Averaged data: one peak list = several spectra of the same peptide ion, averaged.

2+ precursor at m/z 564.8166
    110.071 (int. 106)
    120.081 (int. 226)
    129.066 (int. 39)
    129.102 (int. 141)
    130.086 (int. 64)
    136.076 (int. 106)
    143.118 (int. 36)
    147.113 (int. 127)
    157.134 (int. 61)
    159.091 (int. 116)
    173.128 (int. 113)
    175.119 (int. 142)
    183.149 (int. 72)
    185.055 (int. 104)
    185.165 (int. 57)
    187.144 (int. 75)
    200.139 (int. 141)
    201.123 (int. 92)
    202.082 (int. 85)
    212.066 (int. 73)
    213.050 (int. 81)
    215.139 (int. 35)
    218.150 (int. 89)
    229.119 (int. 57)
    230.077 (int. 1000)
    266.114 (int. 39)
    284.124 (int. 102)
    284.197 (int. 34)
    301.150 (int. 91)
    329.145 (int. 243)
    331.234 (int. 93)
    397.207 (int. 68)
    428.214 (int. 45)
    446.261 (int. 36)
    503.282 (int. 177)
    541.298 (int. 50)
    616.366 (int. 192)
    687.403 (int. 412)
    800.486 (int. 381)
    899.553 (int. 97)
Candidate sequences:
#1 N[Deamidated]NVLALGDLAK [0.65]
#2 NN[Deamidated]VLALGDLAK [0.35]
Positional isomers that this scan does not fully resolve.
Protein match: Probable hydrolase YcaC (ycaC, P21367)
Identified fragments (first sequence): y1-H2O = 129.102, y1-NH3 = 130.086, y1 = 147.113, y2-H2O = 200.139, y2-NH3 = 201.123, a2 = 202.082, b2-H2O = 212.066, b2-NH3 = 213.050, y2 = 218.150, DL internal = 229.119, b2 = 230.077, VLA internal = 284.197, a3 = 301.150, b3 = 329.145, y3 = 331.234, y4 = 446.261, y5 = 503.282, y6 = 616.366, y7 = 687.403, y8 = 800.486, y9 = 899.553

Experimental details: The origin of the sample is Escherichia coli. Fragmentation used: HCD.